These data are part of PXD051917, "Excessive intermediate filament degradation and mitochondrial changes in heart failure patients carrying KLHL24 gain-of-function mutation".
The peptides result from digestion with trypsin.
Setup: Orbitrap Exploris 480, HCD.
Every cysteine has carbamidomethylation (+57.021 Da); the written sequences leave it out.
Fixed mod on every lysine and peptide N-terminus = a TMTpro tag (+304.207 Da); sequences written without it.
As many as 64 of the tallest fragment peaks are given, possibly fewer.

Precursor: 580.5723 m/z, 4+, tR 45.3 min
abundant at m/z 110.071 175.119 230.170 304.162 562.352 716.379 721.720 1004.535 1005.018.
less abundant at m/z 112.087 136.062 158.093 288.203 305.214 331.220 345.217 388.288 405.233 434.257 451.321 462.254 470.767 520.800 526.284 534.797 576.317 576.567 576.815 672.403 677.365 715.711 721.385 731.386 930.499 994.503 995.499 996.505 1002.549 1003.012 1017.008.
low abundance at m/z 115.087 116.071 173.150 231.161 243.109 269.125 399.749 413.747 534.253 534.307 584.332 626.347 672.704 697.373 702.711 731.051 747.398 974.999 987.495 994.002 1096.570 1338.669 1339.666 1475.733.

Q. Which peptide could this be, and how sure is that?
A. RVEHNQVGEKTEER
How sure: 99%
Runners-up: none close

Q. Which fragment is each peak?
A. {"imm(H)": 110.07, "imm(R-17)": 112.09, "y(1)-17": 158.09, "y(1)": 175.12, "b(1)^2": 231.16, "y(2)": 304.16, "tag ion": 305.21, "b(3)^2": 345.22, "b(4)-17^2": 405.23, "b(4)^2": 413.75, "b(5)-17^2": 462.25, "b(5)^2": 470.77, "b(6)-17^2": 526.28, "y(4)": 534.25, "b(6)^2": 534.80, "precursor-17^4": 576.32, "precursor-17^4 isotope": 576.57, "y(7)^2": 576.82, "b(7)^2": 584.33, "y(8)^2": 626.35, "b(3)-17": 672.40, "b(12)^3": 672.70, "b(9)^2": 677.37, "y(10)^2": 747.40}

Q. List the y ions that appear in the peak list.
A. y1, y2, y4, y7, y8 and y10.

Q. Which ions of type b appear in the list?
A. b1, b3, b4, b5, b6, b7, b9 and b12.